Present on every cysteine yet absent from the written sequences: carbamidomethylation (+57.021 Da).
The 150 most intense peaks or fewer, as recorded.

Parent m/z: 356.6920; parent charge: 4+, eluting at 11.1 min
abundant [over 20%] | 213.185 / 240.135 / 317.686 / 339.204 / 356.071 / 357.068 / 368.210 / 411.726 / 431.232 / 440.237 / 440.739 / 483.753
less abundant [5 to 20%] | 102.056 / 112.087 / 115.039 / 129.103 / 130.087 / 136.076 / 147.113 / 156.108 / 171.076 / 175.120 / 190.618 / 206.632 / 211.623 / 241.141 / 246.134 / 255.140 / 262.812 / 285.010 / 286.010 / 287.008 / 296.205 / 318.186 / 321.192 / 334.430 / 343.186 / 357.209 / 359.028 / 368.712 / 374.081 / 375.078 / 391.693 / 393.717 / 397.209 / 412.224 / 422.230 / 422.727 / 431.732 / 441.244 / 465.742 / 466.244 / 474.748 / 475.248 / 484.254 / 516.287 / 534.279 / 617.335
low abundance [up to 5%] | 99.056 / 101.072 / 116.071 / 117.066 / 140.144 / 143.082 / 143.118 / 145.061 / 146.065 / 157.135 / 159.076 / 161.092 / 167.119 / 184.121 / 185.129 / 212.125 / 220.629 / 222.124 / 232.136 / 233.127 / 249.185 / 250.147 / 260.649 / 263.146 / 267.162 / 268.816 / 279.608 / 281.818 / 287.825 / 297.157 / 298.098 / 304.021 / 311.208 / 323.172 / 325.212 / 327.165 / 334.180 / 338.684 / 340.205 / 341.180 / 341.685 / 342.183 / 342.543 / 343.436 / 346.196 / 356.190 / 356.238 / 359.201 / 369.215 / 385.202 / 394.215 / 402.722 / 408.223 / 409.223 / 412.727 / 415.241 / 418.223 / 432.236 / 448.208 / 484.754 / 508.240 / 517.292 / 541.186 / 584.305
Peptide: EKVTSGSTTTTRR
Confidence: very strong
Elemental formula: C56H102N20O23 | Theoretical neutral mass: 1422.7427 Da | Precursor mass error: -2.6 ppm | From protein: Fibrinogen alpha chain (FGA, P02671) | Location: 447-459 | Organism: Homo sapiens | Residues the ladder does not order: E1-V3, T10-R12
Labelled peaks: {"102.056": "a1", "112.087": "R-NH3 immonium", "117.066": "internal-SG-CO", "145.061": "internal-SG", "175.120": "y1", "220.629": "b4-H2O++", "240.135": "b2-H2O", "241.141": "b2-H2O M+1", "267.162": "y4++", "317.686": "y5++", "318.186": "y5++ M+1", "339.204": "b3-H2O", "340.205": "b3-H2O M+1", "359.201": "y6-H2O++", "368.210": "y6++", "368.712": "y6++ M+1", "369.215": "y6++ M+2", "402.722": "y7-H2O++", "411.726": "y7++", "412.224": "y7++ M+1", "412.727": "y7++ M+2", "415.241": "y3-NH3", "431.232": "y8-H2O++", "431.732": "y8-H2O++ M+1", "432.236": "y8-H2O++ M+2", "440.237": "y8++", "440.739": "y8++ M+1", "441.244": "y8++ M+2", "474.748": "y9-H2O++", "475.248": "y9-H2O++ M+1", "483.753": "y9++", "484.254": "y9++ M+1", "484.754": "y9++ M+2", "516.287": "y4-NH3", "517.292": "y4-NH3 M+1", "534.279": "y10++", "584.305": "b6-H2O", "617.335": "y5-NH3"}

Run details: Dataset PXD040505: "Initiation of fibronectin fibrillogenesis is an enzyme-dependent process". Origin (species): Homo sapiens. Proteolysis was carried out with trypsin. Precursor fragmentation: HCD.